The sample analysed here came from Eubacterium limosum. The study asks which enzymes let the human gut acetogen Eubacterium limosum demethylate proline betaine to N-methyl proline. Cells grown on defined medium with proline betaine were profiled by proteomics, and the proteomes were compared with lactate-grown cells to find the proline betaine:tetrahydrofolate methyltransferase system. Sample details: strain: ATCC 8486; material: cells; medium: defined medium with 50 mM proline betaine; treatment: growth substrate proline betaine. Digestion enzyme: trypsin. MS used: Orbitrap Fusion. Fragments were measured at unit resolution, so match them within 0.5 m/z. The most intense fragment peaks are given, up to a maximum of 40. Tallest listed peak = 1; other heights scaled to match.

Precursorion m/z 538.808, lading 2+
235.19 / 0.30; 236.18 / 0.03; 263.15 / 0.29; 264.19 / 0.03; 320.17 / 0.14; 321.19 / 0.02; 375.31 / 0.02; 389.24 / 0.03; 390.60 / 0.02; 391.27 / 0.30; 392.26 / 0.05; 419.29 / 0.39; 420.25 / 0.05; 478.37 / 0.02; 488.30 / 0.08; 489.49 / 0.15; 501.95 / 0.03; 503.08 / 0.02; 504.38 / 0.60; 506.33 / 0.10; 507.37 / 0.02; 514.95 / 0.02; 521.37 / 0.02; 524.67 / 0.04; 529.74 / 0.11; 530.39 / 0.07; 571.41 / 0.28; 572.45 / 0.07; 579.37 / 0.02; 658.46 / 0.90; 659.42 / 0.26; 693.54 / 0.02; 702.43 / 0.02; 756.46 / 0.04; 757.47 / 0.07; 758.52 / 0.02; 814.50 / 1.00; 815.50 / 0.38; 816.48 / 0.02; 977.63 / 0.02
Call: VYGVSPVTVR (near certain, 99%)
PTMs: none; Elemental formula: C49H81N13O14; Calculated monoisotopic mass: 1075.6026 Da; Explained intensity: 82%; Precursor neutral mass: 1075.601 Da; Residues the ladder does not order: P6-V7, T8-R10
Assigned peaks:
y8: 814.50
y6: 658.46
b4: 419.29
y8 M+1: 815.50
a2: 235.19
a4: 391.27
b2: 263.15
y5: 571.41
y6 M+1: 659.42
y9++: 489.49
b3: 320.17
precursor-H2O++: 529.74
b5: 506.33
b5-H2O: 488.30
y5 M+1: 572.45
y7: 757.47
b4 M+1: 420.25
y7 M+1: 758.52
y3: 375.31
a5: 478.37
b7: 702.43
b5 M+1: 507.37
y9: 977.63